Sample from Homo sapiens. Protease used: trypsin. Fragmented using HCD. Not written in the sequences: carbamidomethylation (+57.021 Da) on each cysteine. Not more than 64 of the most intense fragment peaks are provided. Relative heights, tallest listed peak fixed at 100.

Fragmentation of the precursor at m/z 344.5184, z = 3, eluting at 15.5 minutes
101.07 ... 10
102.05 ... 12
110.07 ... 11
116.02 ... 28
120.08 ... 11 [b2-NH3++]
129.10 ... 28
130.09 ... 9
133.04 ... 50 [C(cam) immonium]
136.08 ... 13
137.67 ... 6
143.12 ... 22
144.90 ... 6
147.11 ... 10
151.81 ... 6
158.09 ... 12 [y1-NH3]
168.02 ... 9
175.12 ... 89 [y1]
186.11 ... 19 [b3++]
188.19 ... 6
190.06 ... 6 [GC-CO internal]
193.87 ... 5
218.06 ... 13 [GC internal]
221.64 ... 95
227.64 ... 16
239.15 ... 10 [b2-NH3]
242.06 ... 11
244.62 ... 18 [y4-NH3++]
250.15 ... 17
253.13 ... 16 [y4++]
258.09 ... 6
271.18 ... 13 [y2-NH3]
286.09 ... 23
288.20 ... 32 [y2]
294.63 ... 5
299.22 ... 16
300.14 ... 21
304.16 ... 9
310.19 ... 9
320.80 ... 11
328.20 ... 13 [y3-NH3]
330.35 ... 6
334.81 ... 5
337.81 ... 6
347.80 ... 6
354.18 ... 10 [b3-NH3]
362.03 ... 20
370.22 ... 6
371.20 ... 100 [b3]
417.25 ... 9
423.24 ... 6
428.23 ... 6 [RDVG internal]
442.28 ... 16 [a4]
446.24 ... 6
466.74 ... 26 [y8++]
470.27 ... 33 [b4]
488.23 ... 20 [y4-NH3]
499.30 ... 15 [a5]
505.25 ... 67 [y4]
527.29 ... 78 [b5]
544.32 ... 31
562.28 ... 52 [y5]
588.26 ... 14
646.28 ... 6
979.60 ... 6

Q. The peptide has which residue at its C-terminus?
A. Arginine, i.e. R.

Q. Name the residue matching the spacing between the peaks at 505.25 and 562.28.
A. The peaks are 57.03 apart, matching glycine (G) with residue mass 57.02.

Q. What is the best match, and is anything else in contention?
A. VRDVGCGLR
Posterior probability: 99%
Next best: none close

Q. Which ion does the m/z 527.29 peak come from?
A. m/z 527.29 = b5; the first 5 residues (VRDVG), charge 1+.